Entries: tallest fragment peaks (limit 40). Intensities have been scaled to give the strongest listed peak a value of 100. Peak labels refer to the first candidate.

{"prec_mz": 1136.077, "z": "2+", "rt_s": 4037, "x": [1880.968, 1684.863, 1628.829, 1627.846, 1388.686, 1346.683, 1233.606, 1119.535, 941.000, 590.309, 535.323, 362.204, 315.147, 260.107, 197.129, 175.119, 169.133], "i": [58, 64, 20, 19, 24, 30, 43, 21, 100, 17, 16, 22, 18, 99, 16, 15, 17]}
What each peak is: 362.20: y3, 590.31: y5, 1119.54: y10, 1233.61: y11, 1346.68: y12, 1627.85: y15, 1684.86: y16, 1880.97: y18, 941.00: y18(2+), 260.11: b3, 169.13: internal-PV-CO, 197.13: internal-PV, 535.32: internal-PVGPLA
Suggested sequence: MAGMPVGPLALNDETAIDLSQK
Confidence in the match: 0.90
PTMs: none; Molecular formula: C97H163N25O33S2; Matched intensity: 87%; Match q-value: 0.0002; From protein: enoyl-CoA hydratase (fadB, Q578S1); Observed mass: 2270.139 Da

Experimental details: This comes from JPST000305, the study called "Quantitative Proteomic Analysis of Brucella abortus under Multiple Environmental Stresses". Species sampled: Brucella abortus. The enzyme used for digestion was trypsin. Instrument = Q Exactive.